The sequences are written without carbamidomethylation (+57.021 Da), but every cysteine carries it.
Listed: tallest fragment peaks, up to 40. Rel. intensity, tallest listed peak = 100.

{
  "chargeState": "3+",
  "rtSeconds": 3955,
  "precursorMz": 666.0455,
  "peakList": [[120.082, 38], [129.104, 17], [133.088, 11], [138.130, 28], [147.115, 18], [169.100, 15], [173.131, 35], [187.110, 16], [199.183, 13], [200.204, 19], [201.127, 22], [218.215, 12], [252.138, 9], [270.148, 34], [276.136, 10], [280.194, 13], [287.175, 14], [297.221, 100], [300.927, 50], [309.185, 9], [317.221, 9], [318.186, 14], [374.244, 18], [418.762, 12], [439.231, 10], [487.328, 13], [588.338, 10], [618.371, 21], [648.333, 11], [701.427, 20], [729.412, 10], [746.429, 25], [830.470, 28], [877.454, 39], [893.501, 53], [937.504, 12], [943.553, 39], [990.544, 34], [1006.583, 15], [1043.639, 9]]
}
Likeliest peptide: VAYKGGVSDIIFQMIGGLK (confidence 99%)
Mods: none | Molecular formula: C92H150N22O25S | Error: +14.2 ppm | Matched intensity: 36% | Bonds covered: 9 of 18 | Protein match: Inosine-5'-monophosphate dehydrogenase (guaB, A0AAW9K2J8) | Order not shown by the fragments: V1-D9, G17-L18
Fragment assignments: immonium F = 120.082; y1-H2O = 129.104; y1 = 147.115; y3 = 317.221; y4 = 374.244; b9++ = 439.231; y5 = 487.328; y6 = 618.371; y7-NH3 = 729.412; y7 = 746.429; b9 = 877.454; y8 = 893.501; b10 = 990.544; y9 = 1006.583

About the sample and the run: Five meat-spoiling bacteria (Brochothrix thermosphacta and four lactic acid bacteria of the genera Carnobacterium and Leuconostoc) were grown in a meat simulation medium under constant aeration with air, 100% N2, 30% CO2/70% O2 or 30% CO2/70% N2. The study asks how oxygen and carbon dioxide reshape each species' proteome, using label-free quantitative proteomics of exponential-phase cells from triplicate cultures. Sample details: material: bacterial cells; medium: meat simulation medium; time: exponential growth phase. The protease used was trypsin. Mass spectrometer Q Exactive HF-X, fragmentation HCD.